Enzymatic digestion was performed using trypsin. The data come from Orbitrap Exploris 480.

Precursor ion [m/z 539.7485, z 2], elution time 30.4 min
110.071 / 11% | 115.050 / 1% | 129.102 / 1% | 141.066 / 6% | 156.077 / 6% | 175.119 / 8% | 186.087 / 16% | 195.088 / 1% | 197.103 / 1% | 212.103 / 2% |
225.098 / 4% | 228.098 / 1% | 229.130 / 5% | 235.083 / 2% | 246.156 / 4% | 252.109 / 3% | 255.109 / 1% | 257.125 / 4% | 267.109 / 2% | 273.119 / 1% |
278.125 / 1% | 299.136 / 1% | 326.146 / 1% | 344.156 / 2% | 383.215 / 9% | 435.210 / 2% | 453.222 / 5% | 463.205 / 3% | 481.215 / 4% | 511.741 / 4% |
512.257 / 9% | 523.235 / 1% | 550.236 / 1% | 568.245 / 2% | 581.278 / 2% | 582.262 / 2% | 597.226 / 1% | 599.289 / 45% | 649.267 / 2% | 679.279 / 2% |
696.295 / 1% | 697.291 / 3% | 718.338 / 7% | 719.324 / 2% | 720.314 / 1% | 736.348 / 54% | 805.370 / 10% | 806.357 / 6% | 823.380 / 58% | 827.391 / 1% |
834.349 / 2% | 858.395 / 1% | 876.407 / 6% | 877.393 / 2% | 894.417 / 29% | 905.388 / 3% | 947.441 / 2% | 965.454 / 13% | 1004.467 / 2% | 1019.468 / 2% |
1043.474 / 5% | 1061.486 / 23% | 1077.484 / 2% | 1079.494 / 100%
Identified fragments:
imm H	110.071
y1+	156.077
b2+	252.109
b2-NH3+	235.083
y2-NH3+	267.109
y7+	827.391
b6+	696.295
b5+	597.226
Potential peptides:
  NHTEDVVQH, 0.25